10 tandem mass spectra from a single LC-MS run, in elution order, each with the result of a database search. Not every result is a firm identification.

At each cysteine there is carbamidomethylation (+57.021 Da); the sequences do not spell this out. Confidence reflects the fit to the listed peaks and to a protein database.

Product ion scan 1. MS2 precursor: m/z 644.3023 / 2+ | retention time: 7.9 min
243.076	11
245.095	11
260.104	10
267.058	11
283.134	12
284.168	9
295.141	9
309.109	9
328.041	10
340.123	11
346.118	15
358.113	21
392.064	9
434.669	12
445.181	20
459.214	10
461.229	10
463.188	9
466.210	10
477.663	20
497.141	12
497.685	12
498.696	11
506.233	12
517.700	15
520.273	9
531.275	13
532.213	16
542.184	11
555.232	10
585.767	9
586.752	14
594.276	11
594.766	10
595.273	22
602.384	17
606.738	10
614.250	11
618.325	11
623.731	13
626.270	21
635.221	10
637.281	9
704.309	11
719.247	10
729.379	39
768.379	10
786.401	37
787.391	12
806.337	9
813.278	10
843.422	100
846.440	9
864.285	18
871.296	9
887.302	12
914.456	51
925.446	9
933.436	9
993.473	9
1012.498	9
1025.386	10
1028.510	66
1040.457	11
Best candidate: VCNAGGPTNLER
Confidence in the match: confident
Runners-up: none found
PTMs: only the fixed ones; Cleavages seen: 6 of 11
Peak assignments:
260.104	b2
283.134	internal-AGGP
445.181	b4
585.767	y11-H2O++
594.766	y11++
729.379	y6
786.401	y7
843.422	y8
914.456	y9

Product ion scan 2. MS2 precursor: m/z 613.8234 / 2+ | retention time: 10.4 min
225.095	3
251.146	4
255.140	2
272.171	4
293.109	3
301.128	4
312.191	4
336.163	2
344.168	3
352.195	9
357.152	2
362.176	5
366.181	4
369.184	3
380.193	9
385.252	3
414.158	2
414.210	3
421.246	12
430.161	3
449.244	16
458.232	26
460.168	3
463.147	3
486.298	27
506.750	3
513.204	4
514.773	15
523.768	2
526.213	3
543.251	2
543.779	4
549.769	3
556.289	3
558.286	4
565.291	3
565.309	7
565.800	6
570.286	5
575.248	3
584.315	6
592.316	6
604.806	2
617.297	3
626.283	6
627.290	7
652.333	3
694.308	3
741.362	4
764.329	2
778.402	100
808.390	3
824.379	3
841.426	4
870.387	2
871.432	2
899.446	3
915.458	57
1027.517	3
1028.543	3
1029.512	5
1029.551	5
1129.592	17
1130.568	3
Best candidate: PTIHYETLPR
Confidence in the match: confident
Runners-up: none found
PTMs: none; Cleavages seen: 7 of 9
Peak assignments:
251.146	internal-IH
255.140	y2-NH3
272.171	y2
293.109	internal-YE
301.128	internal-HY
312.191	b3
352.195	internal-TIH
362.176	b6-H2O++
385.252	y3
414.210	internal-IHY
449.244	b4
458.232	y7++
486.298	y4
514.773	y8++
543.251	internal-IHYE
556.289	y9-H2O++
565.291	y9++
778.402	y6
824.379	b7-H2O
915.458	y7
1028.543	y8
1129.592	y9

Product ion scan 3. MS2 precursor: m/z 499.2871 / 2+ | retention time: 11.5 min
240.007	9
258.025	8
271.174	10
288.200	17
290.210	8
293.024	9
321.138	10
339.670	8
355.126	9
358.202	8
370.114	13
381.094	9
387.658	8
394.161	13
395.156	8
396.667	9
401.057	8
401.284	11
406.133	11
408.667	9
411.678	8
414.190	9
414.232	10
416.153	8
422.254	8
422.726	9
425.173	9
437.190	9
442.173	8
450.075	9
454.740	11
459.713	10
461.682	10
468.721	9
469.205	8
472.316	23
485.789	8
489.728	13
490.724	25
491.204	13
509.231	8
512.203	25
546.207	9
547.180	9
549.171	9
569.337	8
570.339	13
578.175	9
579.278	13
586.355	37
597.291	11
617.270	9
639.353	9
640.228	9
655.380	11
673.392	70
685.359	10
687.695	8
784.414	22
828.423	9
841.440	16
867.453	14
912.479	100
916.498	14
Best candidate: IT(-h2o)QSNAILR
Confidence in the match: tentative
Runners-up: none found
Peak assignments:
271.174	y2-NH3
288.200	y2
401.284	y3
472.316	y4
509.231	b5-NH3
569.337	y5-NH3
579.278	b6-H2O
586.355	y5
597.291	b6
655.380	y6-H2O
673.392	y6
784.414	y7-NH3
867.453	y8-NH3

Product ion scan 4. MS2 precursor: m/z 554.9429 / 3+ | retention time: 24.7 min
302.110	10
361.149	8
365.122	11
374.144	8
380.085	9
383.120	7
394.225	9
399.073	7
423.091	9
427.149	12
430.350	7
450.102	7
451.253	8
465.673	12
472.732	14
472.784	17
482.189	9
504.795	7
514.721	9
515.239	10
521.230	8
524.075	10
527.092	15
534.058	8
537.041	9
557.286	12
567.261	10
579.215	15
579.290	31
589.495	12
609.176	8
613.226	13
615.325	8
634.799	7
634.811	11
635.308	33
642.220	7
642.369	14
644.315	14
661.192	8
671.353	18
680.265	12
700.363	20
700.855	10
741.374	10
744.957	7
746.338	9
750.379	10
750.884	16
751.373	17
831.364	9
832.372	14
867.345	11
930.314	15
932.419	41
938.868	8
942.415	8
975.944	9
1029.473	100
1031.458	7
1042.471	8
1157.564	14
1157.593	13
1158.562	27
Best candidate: YTLQKPTCGYLYR
Confidence in the match: fairly confident
Runners-up: none found
PTMs: only the fixed ones; Cleavages seen: 4 of 12
Peak assignments:
515.239	y8++
579.215	internal-PTCGY
579.290	y9++
634.799	y10-NH3++
741.374	y12-H2O++
750.379	y12++
750.884	y12++ isotope
932.419	y7
1029.473	y8
1157.564	y9

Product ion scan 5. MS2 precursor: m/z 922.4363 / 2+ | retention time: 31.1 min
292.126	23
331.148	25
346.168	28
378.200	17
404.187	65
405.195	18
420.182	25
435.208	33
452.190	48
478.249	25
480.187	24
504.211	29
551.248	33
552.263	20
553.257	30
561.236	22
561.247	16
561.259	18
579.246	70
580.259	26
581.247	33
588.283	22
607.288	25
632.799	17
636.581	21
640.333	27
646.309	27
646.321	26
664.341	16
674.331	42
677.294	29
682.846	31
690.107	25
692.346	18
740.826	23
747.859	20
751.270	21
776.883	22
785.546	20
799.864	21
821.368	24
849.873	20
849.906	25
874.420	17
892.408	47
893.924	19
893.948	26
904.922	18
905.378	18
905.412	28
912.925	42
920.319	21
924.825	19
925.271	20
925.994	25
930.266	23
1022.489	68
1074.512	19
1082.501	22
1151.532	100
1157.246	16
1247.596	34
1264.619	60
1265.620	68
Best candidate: GSFGMVIEATDKETETK at M+1
Confidence in the match: confident
Runners-up: none found
PTMs: none; Cleavages seen: 10 of 16
Peak assignments:
292.126	b3
452.190	a5
478.249	y4
480.187	b5
561.247	b6-H2O
579.246	b6
607.288	y5
664.341	a7
674.331	b7-H2O
692.346	b7
747.859	y13++
821.368	b8
849.906	y15++
892.408	b9
912.925	precursor-H2O++
1022.489	y9
1151.532	y10
1247.596	y11-NH3
1264.619	y11
1265.620	y11 isotope

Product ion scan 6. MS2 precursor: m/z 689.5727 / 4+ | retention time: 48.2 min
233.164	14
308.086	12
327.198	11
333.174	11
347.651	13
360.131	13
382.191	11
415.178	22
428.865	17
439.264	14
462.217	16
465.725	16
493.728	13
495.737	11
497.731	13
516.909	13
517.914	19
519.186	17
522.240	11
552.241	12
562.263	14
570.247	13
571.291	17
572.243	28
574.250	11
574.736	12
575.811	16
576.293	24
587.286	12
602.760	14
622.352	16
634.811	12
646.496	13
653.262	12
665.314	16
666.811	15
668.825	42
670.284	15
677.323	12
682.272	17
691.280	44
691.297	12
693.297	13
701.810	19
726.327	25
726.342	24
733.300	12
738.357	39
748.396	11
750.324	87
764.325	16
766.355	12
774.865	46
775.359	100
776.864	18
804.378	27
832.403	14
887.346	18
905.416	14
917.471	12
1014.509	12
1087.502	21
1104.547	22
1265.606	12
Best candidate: NGPVHGMGPVGGFPN(deam)AGGHYIYLEADK
Confidence in the match: fairly confident
Runners-up: none found
PTMs: deamidation on N15; Cleavages seen: 13 of 26
Peak assignments:
333.174	y3
462.217	y4
493.728	b11-NH3++
516.909	y14+++
522.240	b12-NH3++
562.263	b6
576.293	y9++
665.314	a7
668.825	y12++
693.297	b7
701.810	b15-NH3++
726.342	y13++
733.300	b8-NH3
738.357	y6
750.324	b8
766.355	y14-NH3++
774.865	y14++
905.416	y17++
1014.509	y8
1265.606	y11

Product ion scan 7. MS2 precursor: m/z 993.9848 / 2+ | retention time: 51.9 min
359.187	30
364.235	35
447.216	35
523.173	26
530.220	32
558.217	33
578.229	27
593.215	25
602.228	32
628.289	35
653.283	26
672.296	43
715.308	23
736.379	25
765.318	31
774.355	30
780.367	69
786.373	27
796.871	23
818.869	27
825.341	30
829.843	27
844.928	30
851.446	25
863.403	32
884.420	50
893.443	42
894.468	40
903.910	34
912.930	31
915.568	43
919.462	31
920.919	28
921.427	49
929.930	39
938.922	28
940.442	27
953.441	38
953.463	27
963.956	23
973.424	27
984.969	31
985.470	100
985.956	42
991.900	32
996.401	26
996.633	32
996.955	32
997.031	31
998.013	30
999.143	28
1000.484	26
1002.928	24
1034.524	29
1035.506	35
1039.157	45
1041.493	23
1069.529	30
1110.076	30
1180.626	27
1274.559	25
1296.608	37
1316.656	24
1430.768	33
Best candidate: NGQEELHIISMETTSIGK
Confidence in the match: doubtful
Runners-up: none found
Peak assignments:
530.220	a5
558.217	b5
653.283	b6-H2O
893.443	a8
921.427	b8
953.463	y9
984.969	precursor-H2O++
985.470	precursor-NH3++
1034.524	b9

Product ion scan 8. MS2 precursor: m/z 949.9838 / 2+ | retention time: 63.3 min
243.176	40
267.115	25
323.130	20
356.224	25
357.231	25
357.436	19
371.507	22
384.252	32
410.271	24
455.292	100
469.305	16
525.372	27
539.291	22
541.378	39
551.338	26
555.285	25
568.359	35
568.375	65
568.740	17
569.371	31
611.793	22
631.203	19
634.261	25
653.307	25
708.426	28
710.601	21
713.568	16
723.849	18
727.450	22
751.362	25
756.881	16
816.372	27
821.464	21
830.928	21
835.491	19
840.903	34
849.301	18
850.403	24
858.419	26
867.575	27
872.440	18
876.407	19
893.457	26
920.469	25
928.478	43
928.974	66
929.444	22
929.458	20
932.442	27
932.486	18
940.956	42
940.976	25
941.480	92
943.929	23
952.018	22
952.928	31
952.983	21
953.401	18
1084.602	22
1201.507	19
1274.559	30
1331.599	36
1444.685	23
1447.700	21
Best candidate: IAK(carb)VLGTEDLYDYIDK
Confidence in the match: tentative
Runners-up: none found
Peak assignments:
356.224	b3
455.292	b4
568.375	b5
653.307	y5
708.426	b7-H2O
816.372	y6
893.457	y15++
929.458	y7
940.976	precursor-H2O++
941.480	precursor-NH3++
1274.559	y10
1331.599	y11
1444.685	y12

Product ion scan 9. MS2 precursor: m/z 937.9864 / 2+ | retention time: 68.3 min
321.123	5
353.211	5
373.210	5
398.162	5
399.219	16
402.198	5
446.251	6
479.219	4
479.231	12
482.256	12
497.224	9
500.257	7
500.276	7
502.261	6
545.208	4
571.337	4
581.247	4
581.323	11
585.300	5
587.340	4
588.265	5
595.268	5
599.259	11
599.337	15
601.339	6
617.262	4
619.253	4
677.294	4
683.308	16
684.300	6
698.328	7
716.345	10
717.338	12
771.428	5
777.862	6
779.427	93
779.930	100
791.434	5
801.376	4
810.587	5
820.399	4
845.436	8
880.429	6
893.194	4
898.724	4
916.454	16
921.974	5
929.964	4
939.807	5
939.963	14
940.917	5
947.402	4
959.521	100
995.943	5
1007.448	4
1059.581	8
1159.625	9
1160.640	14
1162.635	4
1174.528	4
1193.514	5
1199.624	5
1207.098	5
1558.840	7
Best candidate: WMPTTVTVPAGFTLPTR
Confidence in the match: fairly confident
Runners-up: none found
PTMs: none; Cleavages seen: 7 of 16
Peak assignments:
373.210	y3
399.219	internal-PTTV
587.340	y5
599.259	b5-H2O
599.337	internal-PTTVTV
617.262	b5
698.328	b6-H2O
716.345	b6
779.427	y15++
779.930	y15++ isotope
791.434	y7
845.436	y8-NH3
916.454	b8
959.521	y9
1159.625	y11

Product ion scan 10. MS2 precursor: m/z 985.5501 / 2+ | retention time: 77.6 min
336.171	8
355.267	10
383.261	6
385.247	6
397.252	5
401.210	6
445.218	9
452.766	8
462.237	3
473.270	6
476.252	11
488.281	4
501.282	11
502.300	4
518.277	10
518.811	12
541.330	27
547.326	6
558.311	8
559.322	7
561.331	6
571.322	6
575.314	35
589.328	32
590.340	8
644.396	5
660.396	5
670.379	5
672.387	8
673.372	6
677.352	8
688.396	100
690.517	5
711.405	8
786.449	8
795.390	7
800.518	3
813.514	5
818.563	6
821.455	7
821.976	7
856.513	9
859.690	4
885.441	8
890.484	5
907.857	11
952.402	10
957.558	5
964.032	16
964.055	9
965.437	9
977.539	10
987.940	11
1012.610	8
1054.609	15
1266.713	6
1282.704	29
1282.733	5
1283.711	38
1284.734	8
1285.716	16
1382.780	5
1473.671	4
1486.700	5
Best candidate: GISAFLVPMPTPGLTLGK(carb)K
Confidence in the match: doubtful
Runners-up: GISAFLVPMPTPGLTLGKK(carb) (doubtful)
Too few site-determining ions to place the modification firmly.
Peak assignments, taking the likeliest candidate:
476.252	b5
518.811	y10-H2O++
561.331	a6
571.322	b6-H2O
589.328	b6
660.396	a7
670.379	b7-H2O
688.396	b7
821.455	y15++
856.513	y8
957.558	y9
1054.609	y10
1282.733	y12

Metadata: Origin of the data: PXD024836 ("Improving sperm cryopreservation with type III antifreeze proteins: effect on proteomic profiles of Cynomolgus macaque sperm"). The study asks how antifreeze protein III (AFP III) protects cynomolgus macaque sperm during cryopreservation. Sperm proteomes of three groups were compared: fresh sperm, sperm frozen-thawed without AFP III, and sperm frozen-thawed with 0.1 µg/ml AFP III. The sample: organism: Macaca fascicularis; material: sperm. The proteins had been digested by trypsin. The instrument was timsTOF Pro.